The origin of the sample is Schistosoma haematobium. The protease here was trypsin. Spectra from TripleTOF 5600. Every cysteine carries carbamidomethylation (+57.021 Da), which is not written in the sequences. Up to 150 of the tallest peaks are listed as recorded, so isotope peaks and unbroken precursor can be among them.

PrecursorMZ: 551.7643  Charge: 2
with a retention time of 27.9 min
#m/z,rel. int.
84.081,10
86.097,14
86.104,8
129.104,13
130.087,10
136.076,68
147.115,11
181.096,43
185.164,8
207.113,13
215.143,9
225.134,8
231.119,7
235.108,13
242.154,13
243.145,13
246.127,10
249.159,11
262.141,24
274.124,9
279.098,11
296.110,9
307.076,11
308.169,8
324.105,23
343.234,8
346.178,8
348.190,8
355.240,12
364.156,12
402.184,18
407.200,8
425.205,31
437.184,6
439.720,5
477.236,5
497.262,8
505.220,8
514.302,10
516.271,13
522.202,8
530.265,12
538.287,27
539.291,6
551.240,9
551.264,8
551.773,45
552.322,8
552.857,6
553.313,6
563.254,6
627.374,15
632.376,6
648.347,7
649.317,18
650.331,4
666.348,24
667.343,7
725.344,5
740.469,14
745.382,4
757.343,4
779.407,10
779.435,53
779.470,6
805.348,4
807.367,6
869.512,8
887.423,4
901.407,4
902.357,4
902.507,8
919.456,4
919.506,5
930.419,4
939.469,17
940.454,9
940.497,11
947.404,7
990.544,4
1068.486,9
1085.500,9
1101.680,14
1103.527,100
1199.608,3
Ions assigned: y1+ 147.12, y2+ 262.14, y3+ 425.21, y4+ 538.29, y5+ 666.35, y6+ 779.44, y7+ 939.47, b2+ 324.11, b3+ 437.18, y1-H2O+ 129.10, y1-NH3+ 130.09, y3-H2O+ 407.20, y5-H2O+ 648.35, y5-NH3+ 649.32, a2+ 296.11, internal CLQ 402.18, immonium K-NH3 84.08, immonium L/I 86.10, immonium Y 136.08, y4+ iso1 539.29
First choice: YCLQLYDK
Confidence: confident
Modified residues: only the fixed ones
Elemental formula: C50H75N11O15S
Monoisotopic mass: 1101.5165 Da
Explained intensity: 36%
Observed mass: 1101.514 Da
Order taken from the database: none
Apparently also in the isolation window: AYEILGNPVK (2+, m/z 552.31): b2+ 235.11, y3+ 343.23, b4+ 477.24, y5+ 514.30, y7+ 740.47, y8+ 869.51